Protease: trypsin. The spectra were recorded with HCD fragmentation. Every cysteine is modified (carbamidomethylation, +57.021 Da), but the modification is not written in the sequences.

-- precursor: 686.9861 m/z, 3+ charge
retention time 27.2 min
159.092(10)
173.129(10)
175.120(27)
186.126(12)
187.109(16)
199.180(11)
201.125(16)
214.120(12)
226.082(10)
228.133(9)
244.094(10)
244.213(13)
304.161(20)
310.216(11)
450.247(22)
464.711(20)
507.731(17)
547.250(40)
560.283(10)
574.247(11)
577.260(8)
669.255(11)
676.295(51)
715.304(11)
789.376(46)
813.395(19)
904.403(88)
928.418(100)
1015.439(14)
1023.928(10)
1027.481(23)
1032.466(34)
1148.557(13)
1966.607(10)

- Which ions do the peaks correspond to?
  175.120: y1 | 186.126: a2 | 214.120: b2 | 228.133: int. VQ | 244.094: int. QD | 304.161: y2 | 450.247: b4 | 464.711: b8++ | 507.731: y8-H2O++ | 547.250: y4 | 676.295: y5 | 789.376: y6 | 813.395: b7 | 904.403: y7 | 928.418: b8 | 1015.439: y8-NH3 | 1027.481: b9 | 1032.466: y8

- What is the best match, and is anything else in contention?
  VNVHSFEDVQDLENEER
Estimated probability: 0.99

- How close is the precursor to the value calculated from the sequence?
  Error +3.6 ppm vs. calculated m/z 686.9836.

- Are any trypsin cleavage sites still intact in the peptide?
  No site was missed.